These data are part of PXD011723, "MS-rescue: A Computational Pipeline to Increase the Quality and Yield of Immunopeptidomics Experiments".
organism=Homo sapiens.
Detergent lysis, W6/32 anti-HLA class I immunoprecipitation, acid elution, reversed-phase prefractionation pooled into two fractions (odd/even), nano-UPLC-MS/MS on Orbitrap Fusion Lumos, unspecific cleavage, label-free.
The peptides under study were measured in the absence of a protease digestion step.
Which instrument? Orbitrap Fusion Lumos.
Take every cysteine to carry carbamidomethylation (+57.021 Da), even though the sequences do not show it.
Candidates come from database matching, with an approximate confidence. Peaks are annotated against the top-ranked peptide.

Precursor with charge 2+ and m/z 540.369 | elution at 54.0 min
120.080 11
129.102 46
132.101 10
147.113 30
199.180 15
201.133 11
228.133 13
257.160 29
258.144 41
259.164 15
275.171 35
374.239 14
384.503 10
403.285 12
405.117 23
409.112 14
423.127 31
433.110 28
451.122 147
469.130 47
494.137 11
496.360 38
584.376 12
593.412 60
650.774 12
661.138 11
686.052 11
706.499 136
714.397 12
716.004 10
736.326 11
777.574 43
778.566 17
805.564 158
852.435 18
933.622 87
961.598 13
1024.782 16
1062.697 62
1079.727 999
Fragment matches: y1 +K 147.113 | y2 +Q 275.171 | y3 +V 374.239 | y5 +PI 584.376 | b4 496.360 | b5 +P 593.412 | b6 +I 706.499 | b7 +V 805.564 | b7++ 403.285 | b8 +Q 933.622 | y1-H2O 129.102 | y2-H2O 257.160 | y2-NH3 258.144 | a7 777.574 | prec 1079.727
First choice: RILLPIVQK
Conf.: 0.99
Not ruled out: none
Modified residues: none
Chemical formula: C51H94N14O11
Intensity explained: 75%
Bonds covered: 5 of 8
Protein: DNA annealing helicase and endonuclease ZRANB3 (ZRANB3, Q5FWF4)
Protein positions: 171-179